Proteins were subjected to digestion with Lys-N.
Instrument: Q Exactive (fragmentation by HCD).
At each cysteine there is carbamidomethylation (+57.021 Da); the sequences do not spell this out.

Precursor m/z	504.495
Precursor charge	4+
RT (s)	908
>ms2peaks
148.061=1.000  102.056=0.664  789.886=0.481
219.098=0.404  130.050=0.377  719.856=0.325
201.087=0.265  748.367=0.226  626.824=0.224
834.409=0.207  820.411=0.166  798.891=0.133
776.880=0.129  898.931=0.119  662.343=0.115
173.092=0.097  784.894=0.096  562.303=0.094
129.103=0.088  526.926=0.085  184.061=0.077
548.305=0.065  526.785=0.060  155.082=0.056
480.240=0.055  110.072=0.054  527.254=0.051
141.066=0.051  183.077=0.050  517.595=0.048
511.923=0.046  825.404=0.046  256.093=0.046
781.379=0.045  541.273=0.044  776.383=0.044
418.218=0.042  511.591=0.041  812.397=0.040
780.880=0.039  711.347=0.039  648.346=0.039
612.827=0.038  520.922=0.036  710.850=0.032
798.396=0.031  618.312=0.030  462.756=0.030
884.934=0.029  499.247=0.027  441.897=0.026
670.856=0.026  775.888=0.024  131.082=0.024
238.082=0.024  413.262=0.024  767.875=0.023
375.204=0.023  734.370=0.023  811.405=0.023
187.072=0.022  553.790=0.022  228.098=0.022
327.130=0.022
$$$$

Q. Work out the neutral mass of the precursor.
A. First m/z − 1.00728, then × 4: 2013.951 Da.

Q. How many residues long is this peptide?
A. 18 residues.

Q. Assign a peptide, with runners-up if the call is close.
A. KQRPREEQAEADGTAEAE (0.99)

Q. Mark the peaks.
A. 102.06: immonium E, 130.05: y1-H2O, 148.06: y1, 155.08: int(TA-H2O), 173.09: int(TA), 187.07: int(AD), 201.09: y2-H2O, 219.10: y2, 375.20: b9+++, 413.26: b3, 418.22: b10+++, 441.90: b11+++, 462.76: b7++, 480.24: b12+++, 499.25: b13+++, 526.79: b8++, 553.79: b9-NH3++, 562.30: b9++, 618.31: b10-NH3++, 626.82: b10++, 662.34: b11++, 710.85: b12-H2O++, 711.35: b12-NH3++, 719.86: b12++, 748.37: b13++, 789.89: b14-H2O++, 798.89: b14++, 825.40: b15-H2O++, 834.41: b15++, 898.93: b16++

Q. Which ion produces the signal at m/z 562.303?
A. What appears at m/z 562.303 is b9++, namely the first 9 residues (KQRPREEQA), charge 2+.

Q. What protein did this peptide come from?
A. Paramyosin (A0A1I8JI03), residues 395 to 412; the same sequence is also encoded elsewhere (other genes: 2).

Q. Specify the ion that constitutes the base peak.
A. m/z 148.061 corresponds to y1, i.e. the last residue (E), charge 1+.

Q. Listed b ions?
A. b3, b7, b8, b9, b10, b11, b12, b13, b14, b15 and b16.